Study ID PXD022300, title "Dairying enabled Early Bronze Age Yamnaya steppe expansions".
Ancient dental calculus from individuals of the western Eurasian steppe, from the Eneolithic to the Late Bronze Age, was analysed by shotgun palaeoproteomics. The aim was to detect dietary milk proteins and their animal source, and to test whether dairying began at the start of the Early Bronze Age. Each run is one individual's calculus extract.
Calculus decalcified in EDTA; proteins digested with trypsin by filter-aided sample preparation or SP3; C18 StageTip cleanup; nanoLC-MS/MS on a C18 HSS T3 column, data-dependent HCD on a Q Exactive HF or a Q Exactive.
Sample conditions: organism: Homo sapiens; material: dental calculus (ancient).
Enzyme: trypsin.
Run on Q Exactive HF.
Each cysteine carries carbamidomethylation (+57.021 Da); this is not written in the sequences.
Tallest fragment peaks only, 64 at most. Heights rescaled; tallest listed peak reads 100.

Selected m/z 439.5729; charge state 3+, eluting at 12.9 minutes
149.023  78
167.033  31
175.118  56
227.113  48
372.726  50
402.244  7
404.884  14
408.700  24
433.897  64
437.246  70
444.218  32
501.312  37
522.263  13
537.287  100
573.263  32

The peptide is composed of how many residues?
Length: 11 residues.

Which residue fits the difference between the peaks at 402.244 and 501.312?
Delta = 99.068; match: valine (V) (residue mass 99.068).

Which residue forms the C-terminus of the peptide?
Arginine, symbol R.

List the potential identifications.
SRAEESRVQVR
Chance of being right: 99%

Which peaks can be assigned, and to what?
y1	175.118
b2-NH3	227.113
y6++	372.726
y3	402.244
b7++	408.700
parent-NH3+++	433.897
y7++	437.246
b4	444.218
y4	501.312
b9++	522.263
y9++	537.287
b5	573.263

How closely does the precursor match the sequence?
Compared with the calculated m/z (439.5725), the error amounts to +0.9 ppm.

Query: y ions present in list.
y1, y3, y4, y6, y7 and y9.